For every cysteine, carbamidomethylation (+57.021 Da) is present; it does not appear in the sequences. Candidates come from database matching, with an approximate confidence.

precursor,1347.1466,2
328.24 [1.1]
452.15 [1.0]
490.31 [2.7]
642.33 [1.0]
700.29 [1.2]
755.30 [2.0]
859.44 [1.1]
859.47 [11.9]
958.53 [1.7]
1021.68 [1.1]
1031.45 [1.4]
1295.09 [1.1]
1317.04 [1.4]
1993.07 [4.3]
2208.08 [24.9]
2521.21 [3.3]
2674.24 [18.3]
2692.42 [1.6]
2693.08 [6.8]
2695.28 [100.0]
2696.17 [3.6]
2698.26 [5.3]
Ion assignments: y4 = 490.31 | y8 = 859.47 | y9 = 958.53 | y21 = 2208.08 | y24 = 2521.21 | b8 = 755.30 | b10 = 1031.45
Top candidate: GDANQPN(+0.98)GYIATSTQDTVPSANPFVK
Match probability: 85%
Calculated mass: 2692.2617 Da; Mass error: +6.3 ppm; Explained intensity: 24%; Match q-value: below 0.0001; Measured neutral mass: 2692.279 Da; Residues whose order the peaks leave open: G1-D2, A3-Q5, P6-G8, Y9-I10, A11-T17, P19-N22, P23-K26

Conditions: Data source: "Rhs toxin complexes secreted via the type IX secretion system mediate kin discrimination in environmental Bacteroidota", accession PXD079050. Sample: Chryseobacterium nematophagum. The protease here was trypsin. What were the spectra measured on? timsTOF HT.